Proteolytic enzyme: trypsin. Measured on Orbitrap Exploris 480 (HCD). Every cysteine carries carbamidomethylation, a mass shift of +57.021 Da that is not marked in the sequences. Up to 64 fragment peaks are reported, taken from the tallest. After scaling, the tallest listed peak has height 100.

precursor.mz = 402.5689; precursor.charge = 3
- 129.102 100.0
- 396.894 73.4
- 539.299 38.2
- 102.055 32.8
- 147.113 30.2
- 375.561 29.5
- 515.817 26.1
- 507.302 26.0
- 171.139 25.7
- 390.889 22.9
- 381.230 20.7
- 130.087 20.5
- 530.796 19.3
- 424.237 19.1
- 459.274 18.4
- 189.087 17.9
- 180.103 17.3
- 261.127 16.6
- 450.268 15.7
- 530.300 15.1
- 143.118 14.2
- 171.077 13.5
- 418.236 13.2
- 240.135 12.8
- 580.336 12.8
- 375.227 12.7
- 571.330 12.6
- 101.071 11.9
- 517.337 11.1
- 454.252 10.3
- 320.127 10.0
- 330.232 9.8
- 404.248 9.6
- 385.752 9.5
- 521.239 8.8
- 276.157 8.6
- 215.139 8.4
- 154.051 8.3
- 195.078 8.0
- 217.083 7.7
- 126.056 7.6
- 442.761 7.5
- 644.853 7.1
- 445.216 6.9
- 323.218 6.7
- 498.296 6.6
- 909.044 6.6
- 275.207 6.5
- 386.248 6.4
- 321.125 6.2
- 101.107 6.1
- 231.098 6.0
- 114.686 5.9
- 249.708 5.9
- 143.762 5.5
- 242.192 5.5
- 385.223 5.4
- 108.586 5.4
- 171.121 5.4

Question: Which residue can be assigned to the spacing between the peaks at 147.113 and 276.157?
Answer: The residue mass of glutamate (E) is 129.043, which matches the gap of 129.044.

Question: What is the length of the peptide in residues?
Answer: 10 residues long.

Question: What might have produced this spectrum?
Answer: KGIM(+15.99)DKIKEK
Estimated confidence: 99%

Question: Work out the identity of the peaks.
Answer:
ion	m/z
y1	147.113
y2	276.157
y3	404.248
y4	517.337
y5^2+	323.218
y7^2+	454.252
y9^2+	539.299
b9^2+	530.300
y1-H2O	129.102
y1-NH3	130.087
y9-CH4SO^2+	507.302
y9-NH3^2+	530.796
a1	101.107
p-NH3^3+	396.894
immonium E	102.055

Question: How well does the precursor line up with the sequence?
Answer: The m/z calculates to 402.5689, so the error is -0.1 ppm.

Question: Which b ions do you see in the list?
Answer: b9.

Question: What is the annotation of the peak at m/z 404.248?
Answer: The identity of the m/z 404.248 peak is y3: the last 3 residues (KEK), charge 1+.